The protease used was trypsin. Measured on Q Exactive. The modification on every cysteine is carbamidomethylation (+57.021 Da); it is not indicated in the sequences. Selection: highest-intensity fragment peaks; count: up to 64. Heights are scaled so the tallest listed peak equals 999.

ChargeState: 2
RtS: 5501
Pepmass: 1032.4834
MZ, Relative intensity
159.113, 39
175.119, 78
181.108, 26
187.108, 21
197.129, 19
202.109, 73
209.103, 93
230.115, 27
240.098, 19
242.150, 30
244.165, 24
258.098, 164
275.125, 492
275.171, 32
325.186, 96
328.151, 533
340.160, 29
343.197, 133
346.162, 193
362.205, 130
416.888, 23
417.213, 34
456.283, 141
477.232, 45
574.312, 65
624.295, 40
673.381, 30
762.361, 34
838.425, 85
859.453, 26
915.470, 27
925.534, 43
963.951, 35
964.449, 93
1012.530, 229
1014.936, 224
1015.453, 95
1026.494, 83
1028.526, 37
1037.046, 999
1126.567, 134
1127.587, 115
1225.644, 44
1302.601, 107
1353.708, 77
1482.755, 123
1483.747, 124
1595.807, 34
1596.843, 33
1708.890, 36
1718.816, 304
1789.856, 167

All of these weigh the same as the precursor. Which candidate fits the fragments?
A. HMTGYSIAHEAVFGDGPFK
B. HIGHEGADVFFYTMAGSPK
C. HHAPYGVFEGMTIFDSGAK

Answer: C

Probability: 0.99
Fragment annotation: 328.151 (b3-H2O), 275.125 (b2), 1718.816 (y16), 346.162 (b3), 1789.856 (y17), 362.205 (y4), 1302.601 (y12), 838.425 (y8), 1026.494 (y10), 477.232 (y5), 624.295 (y6), 963.951 (y18²⁺), 417.213 (internal PYGV), 762.361 (b7), 275.171 (y3)